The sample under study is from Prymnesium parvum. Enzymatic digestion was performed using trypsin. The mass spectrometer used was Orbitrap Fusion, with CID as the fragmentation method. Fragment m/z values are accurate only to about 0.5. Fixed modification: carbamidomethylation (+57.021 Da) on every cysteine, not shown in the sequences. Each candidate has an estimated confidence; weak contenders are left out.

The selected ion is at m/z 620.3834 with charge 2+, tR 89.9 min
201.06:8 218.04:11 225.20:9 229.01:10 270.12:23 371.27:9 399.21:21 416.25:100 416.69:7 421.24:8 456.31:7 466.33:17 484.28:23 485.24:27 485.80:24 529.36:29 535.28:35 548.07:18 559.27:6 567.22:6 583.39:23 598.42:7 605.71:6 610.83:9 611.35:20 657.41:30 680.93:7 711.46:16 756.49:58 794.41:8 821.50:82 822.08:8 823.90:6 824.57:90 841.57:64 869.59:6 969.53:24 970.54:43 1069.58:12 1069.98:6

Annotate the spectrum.
y2-NH3 = 201.06; y2 = 218.04; b3 = 270.12; b4 = 371.27; y4-NH3 = 399.21; y4 = 416.25; a5 = 456.31; b5-H2O = 466.33; b5 = 484.28; y9++ = 485.80; y5 = 529.36; y10++ = 535.28; b6 = 583.39; p-H2O++ = 611.35; y6 = 657.41; b7 = 711.46; y7 = 756.49; b8 = 824.57; y8 = 869.59; y9 = 970.54; y10 = 1069.58

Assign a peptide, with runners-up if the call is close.
#1 GIVTLVQLPTAK, confident